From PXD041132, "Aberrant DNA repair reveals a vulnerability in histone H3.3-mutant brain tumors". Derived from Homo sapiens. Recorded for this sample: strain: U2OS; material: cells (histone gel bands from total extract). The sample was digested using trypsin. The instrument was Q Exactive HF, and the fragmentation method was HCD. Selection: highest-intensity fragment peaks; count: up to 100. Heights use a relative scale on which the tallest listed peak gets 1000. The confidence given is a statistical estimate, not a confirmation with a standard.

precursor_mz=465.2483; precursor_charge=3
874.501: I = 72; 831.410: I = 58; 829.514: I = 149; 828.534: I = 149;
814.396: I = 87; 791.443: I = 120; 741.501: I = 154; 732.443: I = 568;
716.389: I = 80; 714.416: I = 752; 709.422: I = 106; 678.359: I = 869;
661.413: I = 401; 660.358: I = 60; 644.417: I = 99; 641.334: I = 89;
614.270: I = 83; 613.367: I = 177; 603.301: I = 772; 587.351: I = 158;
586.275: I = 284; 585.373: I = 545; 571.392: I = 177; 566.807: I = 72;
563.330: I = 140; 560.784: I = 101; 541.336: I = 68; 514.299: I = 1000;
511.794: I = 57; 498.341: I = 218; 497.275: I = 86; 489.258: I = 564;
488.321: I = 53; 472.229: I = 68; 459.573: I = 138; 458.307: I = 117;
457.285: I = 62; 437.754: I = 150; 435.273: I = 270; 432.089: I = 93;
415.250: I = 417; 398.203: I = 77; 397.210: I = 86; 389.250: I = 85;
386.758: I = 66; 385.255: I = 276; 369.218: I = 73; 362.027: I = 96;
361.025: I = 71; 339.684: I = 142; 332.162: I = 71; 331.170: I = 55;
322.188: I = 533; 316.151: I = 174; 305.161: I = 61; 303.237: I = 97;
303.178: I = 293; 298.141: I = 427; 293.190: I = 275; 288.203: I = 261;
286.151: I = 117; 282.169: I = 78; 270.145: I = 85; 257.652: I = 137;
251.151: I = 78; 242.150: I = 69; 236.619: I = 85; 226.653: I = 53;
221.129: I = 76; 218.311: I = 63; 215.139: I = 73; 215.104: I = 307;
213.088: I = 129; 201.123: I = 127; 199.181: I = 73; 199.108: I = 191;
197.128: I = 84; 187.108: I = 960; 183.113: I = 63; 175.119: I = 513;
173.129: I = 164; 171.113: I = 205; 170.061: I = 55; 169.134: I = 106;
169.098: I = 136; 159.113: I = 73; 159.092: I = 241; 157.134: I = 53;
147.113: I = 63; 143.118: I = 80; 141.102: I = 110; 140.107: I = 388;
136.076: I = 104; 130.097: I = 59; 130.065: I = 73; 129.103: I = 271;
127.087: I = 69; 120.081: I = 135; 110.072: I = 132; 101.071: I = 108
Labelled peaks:
* 175.119 = y1+
* 303.178 = y2+
* 489.258 = y3+
* 603.301 = y4+
* 716.389 = y5+
* 831.410 = y6+
* 322.188 = b2+
* 435.273 = b3+
* 563.330 = b4+
* 282.169 = b4++
* 678.359 = b5+
* 339.684 = b5++
* 791.443 = b6+
* 286.151 = y2-NH3+
* 472.229 = y3-NH3+
* 236.619 = y3-NH3++
* 586.275 = y4-NH3+
* 305.161 = b2-NH3+
* 331.170 = b5-NH3++
* 157.134 = a1+
* 459.573 = precursor-NH3+++
* 101.071 = Imm-Q
* 110.072 = Imm-H
* 159.092 = Imm-W
Candidate: K[Propionyl]HIQDLNWQR
Confidence: 0.85
Could also be: something unlisted - 0.15
Chemical formula: C62H96N20O17; Monoisotopic mass: 1392.7262 Da; Observed mass: 1392.723 Da; Residues the ladder does not order: K1-H2